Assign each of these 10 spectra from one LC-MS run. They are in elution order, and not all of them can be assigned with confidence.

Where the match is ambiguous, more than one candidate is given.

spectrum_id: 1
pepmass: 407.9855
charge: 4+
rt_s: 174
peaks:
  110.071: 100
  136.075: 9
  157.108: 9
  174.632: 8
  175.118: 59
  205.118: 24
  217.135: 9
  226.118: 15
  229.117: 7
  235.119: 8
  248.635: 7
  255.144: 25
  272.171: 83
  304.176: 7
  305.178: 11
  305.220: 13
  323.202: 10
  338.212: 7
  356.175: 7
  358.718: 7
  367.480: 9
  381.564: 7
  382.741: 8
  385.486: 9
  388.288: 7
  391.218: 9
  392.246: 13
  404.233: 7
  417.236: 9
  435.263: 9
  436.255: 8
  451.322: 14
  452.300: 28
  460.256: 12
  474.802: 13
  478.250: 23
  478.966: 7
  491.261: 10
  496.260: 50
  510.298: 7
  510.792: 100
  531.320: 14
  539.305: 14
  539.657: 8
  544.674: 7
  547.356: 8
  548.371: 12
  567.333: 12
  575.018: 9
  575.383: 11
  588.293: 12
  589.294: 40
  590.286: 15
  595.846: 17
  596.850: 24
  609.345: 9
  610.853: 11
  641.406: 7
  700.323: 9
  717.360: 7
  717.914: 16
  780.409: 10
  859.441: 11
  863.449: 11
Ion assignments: [(110.071, "immonium H"), (157.108, "y1-H2O+"), (175.118, "y1+"), (205.118, "y3++"), (229.117, "internal LD"), (235.119, "internal HP"), (248.635, "y4++"), (255.144, "y2-NH3+"), (272.171, "y2+"), (305.178, "y5++"), (323.202, "b3++"), (391.218, "y3-H2O+"), (392.246, "b1+"), (478.250, "y4-H2O+"), (496.260, "y4+"), (510.792, "b6++"), (531.320, "b2-NH3+"), (567.333, "b7++"), (609.345, "y5+"), (610.853, "b8++")]
Sequences that fit:
* (+304.21)-SRPFLDLSHPR: confident
Peptide ends: one end was not made by the enzyme

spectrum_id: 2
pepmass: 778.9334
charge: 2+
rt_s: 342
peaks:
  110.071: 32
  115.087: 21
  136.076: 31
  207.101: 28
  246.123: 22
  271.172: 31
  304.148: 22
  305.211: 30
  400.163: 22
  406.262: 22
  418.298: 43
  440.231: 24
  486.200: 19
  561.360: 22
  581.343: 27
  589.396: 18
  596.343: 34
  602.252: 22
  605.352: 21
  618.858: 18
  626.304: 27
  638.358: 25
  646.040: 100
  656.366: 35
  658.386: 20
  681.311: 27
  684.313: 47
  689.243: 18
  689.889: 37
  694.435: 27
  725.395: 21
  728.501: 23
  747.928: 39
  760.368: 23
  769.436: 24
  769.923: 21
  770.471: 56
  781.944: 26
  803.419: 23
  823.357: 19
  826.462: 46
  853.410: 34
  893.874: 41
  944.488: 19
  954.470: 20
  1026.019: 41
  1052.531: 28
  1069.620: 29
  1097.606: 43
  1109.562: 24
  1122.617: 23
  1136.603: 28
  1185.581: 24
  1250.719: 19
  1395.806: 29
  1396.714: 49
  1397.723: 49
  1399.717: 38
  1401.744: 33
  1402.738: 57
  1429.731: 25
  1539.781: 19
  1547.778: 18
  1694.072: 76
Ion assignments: [(136.076, "immonium Y"), (207.101, "y2+"), (304.148, "y3+"), (305.211, "intact tag"), (406.262, "b1+"), (618.858, "b9-NH3++"), (638.358, "b3-H2O+"), (656.366, "b3+"), (769.436, "b4+"), (769.923, "precursor-H2O++"), (826.462, "b5+"), (1069.620, "a8+"), (1097.606, "b8+")]
Sequences that fit:
* (+304.21)-TYSLGSALRPST: confident
Peptide ends: one end was not made by the enzyme

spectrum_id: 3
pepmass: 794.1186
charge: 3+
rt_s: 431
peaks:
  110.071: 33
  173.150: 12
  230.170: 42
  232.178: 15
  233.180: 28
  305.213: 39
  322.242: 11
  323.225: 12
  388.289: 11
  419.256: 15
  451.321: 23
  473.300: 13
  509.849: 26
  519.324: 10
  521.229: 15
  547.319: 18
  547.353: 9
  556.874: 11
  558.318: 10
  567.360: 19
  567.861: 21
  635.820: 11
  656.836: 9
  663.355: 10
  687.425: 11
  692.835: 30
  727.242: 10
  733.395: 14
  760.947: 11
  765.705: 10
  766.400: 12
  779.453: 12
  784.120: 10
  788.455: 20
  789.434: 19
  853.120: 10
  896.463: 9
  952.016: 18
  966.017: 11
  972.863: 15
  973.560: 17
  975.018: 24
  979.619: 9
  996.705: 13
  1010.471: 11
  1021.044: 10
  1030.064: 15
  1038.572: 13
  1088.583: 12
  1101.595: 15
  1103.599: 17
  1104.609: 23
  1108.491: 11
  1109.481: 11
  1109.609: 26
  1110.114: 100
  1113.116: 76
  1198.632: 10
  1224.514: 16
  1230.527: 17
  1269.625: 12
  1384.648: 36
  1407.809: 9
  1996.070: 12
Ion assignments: [(305.213, "intact tag"), (419.256, "b1+"), (451.321, "y1+"), (519.324, "a2+"), (547.319, "b2+"), (567.360, "y4++"), (567.861, "y4++ isotope"), (733.395, "b3+"), (996.705, "y3+"), (1384.648, "b9+")]
Sequences that fit:
* (+304.21)-NQWQLSADDLK(+304.21)K(+304.21) with a sodium ion in place of a proton (+21.982 Da) (unlocalised): possible

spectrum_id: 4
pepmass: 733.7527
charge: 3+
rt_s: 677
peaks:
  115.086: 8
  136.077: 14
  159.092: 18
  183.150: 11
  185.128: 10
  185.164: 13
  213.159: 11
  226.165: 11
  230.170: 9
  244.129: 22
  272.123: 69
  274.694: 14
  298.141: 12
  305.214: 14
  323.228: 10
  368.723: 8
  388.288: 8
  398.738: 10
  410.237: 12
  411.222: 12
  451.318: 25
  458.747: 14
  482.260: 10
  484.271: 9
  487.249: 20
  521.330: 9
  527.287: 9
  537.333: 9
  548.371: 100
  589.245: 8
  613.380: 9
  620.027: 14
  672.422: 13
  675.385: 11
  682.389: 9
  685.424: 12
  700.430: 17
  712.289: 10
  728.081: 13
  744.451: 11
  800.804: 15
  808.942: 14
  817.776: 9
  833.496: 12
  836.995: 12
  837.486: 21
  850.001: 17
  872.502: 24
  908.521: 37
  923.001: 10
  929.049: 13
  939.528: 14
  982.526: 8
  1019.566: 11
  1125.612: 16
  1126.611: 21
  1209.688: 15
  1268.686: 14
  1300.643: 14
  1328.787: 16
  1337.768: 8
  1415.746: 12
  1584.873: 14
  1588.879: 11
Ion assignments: [(159.092, "immonium W"), (226.165, "y1++"), (244.129, "a3+"), (272.123, "b3+"), (274.694, "y2++"), (305.214, "intact tag"), (451.318, "y1+"), (527.287, "b6+"), (537.333, "y7++"), (548.371, "y2+"), (700.430, "y10++"), (728.081, "precursor-NH3+++"), (836.995, "y12++"), (872.502, "y13++"), (1126.611, "b11+")]
Sequences that fit:
* GDVLAAWSGIRPLVTDPK(+304.21): likely

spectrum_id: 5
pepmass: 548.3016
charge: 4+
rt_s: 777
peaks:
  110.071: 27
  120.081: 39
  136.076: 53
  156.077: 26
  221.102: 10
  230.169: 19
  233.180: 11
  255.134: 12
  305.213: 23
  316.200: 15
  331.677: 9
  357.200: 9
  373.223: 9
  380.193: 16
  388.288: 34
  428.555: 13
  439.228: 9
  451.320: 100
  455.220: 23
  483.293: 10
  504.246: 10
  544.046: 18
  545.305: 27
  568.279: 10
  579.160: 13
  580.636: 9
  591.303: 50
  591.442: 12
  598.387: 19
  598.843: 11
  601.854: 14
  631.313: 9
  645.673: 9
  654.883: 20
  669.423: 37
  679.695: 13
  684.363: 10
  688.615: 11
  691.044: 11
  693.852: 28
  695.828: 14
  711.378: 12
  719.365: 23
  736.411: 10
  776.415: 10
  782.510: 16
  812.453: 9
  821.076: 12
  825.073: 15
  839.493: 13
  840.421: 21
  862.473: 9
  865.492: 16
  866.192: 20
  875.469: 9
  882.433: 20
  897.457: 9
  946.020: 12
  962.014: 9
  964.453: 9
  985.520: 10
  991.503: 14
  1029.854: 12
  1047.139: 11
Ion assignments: [(110.071, "immonium H"), (120.081, "immonium F"), (136.076, "immonium Y"), (305.213, "intact tag"), (380.193, "internal LEH"), (451.320, "y1+"), (544.046, "precursor-NH3++++"), (591.303, "b3+"), (598.387, "y2+"), (654.883, "y8++"), (669.423, "y3+"), (719.365, "b5+"), (736.411, "y9++"), (782.510, "y4+"), (882.433, "b6+")]
Sequences that fit:
* (+304.21)-NN(+0.98)GAGYFLEHLAFK(+304.21): likely
* (+304.21)-N(+0.98)NGAGYFLEHLAFK(+304.21): unlikely
The site of the modification is ambiguous.

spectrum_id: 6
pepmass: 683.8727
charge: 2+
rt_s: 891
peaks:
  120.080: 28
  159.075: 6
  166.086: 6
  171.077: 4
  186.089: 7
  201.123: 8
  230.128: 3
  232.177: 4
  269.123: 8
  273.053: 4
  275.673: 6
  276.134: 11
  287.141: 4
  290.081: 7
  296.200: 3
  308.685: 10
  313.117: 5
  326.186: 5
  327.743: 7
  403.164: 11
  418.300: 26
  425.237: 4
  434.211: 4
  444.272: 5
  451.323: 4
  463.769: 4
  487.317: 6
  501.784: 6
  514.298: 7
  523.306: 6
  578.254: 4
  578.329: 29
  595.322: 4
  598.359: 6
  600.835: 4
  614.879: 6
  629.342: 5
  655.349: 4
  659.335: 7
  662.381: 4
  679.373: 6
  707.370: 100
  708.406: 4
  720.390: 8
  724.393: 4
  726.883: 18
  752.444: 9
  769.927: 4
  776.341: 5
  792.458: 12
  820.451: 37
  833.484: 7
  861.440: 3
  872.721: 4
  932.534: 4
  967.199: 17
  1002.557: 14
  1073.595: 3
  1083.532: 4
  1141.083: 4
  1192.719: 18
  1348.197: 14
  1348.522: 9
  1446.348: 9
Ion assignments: [(120.080, "immonium F"), (166.086, "y1+"), (269.123, "internal S(-18.01)AQ"), (276.134, "y2-H2O+"), (290.081, "internal C(+57.02)E"), (403.164, "internal C(+57.02)EL"), (418.300, "b1+"), (425.237, "internal ELLS(-18.01)"), (578.329, "b2+"), (679.373, "a3+"), (707.370, "b3+"), (792.458, "a4+"), (820.451, "b4+"), (1002.557, "b6+"), (1073.595, "b7+")]
Sequences that fit:
* (+304.21)-LC(+57.02)ELLS(-18.01)AQF: probable

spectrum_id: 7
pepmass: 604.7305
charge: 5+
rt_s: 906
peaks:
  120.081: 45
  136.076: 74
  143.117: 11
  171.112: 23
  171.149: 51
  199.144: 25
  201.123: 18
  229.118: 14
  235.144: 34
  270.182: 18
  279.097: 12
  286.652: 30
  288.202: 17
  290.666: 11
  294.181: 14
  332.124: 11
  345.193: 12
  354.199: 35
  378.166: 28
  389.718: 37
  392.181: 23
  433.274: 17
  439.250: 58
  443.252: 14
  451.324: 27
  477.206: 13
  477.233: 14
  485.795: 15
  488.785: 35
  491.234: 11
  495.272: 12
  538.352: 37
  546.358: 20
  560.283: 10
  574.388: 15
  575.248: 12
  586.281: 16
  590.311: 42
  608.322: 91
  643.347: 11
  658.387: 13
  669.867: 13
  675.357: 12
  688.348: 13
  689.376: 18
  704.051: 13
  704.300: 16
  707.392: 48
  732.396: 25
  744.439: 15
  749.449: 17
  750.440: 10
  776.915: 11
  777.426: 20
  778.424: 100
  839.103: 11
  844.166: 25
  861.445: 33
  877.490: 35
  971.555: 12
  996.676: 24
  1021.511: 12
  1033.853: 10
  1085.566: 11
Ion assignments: [(120.081, "immonium F"), (136.076, "immonium Y"), (143.117, "internal VA-CO"), (171.112, "internal VA"), (171.149, "internal VV-CO"), (199.144, "internal VV"), (201.123, "internal TV"), (229.118, "internal DI"), (270.182, "internal VAV"), (279.097, "internal YD"), (378.166, "internal VYD"), (392.181, "internal YDI"), (439.250, "y5-H2O++"), (451.324, "y1+"), (477.206, "internal NSFQ"), (477.233, "internal VVYD"), (538.352, "y2+"), (590.311, "b3-H2O+"), (608.322, "b3+"), (669.867, "y9-H2O++"), (689.376, "b4-H2O+"), (707.392, "b4+"), (749.449, "y4-H2O+"), (750.440, "y4-NH3+"), (777.426, "y11++"), (778.424, "b5+"), (877.490, "b6+")]
Sequences that fit:
* (+304.21)-DSTVAVVVYDIT(-18.01)NLNSFQQTSK(+304.21): unlikely
* (+304.21)-DSTVAVVVYDITNLNS(-18.01)FQQTSK(+304.21): unlikely
* (+304.21)-DSTVAVVVYD(-18.01)ITNLNSFQQTSK(+304.21): unlikely
The site of the modification is ambiguous.

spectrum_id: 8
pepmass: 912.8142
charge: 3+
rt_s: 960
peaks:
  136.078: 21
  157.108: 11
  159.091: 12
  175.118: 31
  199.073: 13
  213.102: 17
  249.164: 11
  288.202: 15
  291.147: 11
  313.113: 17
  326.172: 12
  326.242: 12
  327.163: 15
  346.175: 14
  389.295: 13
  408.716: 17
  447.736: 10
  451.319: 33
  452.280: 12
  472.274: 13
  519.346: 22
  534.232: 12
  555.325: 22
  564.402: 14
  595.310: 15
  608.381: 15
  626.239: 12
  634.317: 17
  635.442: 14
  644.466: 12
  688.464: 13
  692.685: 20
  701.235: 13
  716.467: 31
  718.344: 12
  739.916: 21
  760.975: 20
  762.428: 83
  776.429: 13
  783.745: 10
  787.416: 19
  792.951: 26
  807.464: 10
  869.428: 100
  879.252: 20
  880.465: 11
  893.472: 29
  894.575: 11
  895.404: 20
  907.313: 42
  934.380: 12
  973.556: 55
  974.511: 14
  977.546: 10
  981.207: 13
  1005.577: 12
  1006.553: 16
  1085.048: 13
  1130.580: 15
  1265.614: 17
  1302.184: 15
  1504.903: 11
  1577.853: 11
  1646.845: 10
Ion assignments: [(136.078, "immonium Y"), (157.108, "y1-H2O+"), (159.091, "immonium W"), (175.118, "y1+"), (288.202, "y2+"), (519.346, "b2+"), (762.428, "b4+"), (776.429, "y6+"), (893.472, "b5+"), (1006.553, "b6+")]
Sequences that fit:
* (+304.21)-TIDQMLN(+0.98)SELQWPVPDIYLR: possible
* (+304.21)-TIDQMLNSELQ(+0.98)WPVPDIYLR: unlikely

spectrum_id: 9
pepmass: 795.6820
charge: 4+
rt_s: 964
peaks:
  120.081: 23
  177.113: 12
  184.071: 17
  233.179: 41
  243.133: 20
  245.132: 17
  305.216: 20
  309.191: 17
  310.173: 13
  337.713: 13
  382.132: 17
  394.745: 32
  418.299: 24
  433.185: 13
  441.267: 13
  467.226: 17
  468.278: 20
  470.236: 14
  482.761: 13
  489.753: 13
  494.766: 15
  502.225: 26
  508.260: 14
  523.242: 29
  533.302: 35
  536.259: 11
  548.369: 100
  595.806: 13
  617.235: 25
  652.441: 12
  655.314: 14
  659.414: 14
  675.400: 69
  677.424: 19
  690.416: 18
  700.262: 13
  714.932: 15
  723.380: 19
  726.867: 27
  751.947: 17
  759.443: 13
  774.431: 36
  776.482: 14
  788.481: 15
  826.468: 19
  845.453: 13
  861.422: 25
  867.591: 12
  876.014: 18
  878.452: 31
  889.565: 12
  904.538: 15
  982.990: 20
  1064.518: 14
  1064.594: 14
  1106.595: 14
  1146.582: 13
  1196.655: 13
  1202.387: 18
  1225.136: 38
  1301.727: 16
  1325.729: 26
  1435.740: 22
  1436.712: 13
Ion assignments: [(120.081, "immonium F"), (305.216, "intact tag"), (418.299, "b1+"), (441.267, "internal VLVE"), (548.369, "y2+"), (675.400, "b3+"), (776.482, "y4+"), (788.481, "b4+"), (826.468, "y11-H2O++"), (889.565, "y5+"), (1064.594, "b6+")]
Sequences that fit:
* (+304.21)-LEQLFEMADQYQYQVVLVEPK(+304.21) picked at isotope +1: probable

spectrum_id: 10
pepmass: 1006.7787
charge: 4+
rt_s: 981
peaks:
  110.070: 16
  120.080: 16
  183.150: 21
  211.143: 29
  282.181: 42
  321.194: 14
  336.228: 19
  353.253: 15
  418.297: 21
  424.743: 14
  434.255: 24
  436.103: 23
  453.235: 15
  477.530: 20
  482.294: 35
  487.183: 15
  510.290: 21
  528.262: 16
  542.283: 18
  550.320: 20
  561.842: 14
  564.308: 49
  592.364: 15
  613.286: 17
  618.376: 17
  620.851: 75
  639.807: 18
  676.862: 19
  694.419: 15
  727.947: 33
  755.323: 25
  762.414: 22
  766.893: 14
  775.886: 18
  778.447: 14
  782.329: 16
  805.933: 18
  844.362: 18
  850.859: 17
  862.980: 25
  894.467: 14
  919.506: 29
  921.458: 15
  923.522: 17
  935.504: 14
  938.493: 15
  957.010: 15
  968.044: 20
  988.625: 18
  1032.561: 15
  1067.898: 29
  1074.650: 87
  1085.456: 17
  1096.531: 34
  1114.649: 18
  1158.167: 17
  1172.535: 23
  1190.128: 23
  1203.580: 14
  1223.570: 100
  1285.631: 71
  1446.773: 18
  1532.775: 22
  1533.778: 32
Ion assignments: [(110.070, "immonium H"), (120.080, "immonium F"), (282.181, "internal LAP"), (434.255, "b1+"), (564.308, "b7++"), (618.376, "b3+"), (620.851, "b8++"), (762.414, "b10++"), (766.893, "y14++"), (805.933, "b11++"), (1223.570, "y11+"), (1532.775, "y14+"), (1533.778, "y14+ isotope")]
Sequences that fit:
* (+304.21)-ELAPQFHIPWSIPLEAEDIPIVPTTSGTMMELR picked at isotope +1: probable

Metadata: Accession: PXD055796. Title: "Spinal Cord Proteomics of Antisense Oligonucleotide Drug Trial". This one is from Homo sapiens. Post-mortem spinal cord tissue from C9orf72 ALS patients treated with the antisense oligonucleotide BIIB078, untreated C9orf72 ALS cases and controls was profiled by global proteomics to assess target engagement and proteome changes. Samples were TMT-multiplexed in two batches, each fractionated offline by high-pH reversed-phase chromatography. Experimental condition: run type: fraction series; material: spinal cord tissue; extract: high-pH reversed-phase peptide fraction; fraction: 06. The protein sample was treated with trypsin for digestion. MS instrument: Orbitrap Astral | fragmentation: HCD.